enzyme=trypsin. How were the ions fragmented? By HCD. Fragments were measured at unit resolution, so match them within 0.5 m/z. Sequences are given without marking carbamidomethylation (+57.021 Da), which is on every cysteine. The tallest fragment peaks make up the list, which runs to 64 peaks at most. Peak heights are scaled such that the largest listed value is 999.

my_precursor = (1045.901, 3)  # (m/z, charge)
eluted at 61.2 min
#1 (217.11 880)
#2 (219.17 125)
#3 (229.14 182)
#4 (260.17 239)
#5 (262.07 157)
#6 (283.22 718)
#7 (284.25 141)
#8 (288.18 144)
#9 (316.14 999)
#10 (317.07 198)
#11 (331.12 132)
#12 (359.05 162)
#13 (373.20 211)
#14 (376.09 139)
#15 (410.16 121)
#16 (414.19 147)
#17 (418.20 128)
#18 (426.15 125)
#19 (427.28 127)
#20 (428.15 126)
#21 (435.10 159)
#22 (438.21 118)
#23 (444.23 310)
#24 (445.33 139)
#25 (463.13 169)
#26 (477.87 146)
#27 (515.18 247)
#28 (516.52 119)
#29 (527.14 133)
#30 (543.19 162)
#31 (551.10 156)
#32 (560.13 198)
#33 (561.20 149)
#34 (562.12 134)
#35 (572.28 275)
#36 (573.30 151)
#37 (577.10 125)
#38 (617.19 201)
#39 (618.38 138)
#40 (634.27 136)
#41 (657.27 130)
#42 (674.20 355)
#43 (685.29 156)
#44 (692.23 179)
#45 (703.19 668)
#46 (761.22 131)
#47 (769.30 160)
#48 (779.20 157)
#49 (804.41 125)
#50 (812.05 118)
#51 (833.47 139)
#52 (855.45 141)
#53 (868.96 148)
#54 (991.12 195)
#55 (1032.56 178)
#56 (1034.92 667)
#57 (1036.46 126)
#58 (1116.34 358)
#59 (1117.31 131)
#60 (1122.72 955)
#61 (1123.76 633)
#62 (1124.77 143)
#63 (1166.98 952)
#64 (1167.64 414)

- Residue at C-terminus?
  K = lysine.

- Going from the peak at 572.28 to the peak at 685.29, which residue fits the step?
  A gap of 113.01 fits leucine or isoleucine (L/I), residue mass 113.08.

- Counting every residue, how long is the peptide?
  Number of residues: 32.

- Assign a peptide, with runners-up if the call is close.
  #1 TDVFNGGITYSGSTISMPGKPGLGIIGAALLK, confident, 99%

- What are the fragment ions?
  y2+ 260.17, y3+ 373.20, y4+ 444.23, y5+ 515.18, y6+ 572.28, y7+ 685.29, y9+ 855.45, y12+ 1122.72, y15++ 703.19, y17++ 812.05, y18++ 868.96, y21++ 991.12, y22++ 1034.92, y23++ 1116.34, y24++ 1166.98, b2+ 217.11, b3+ 316.14, b4+ 463.13, b5+ 577.10, b6+ 634.27, b8+ 804.41, b5-NH3+ 560.13, b6-NH3+ 617.19, b7-NH3+ 674.20, a3+ 288.18, y12+ M+1 1123.76

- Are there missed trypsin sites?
  No missed sites.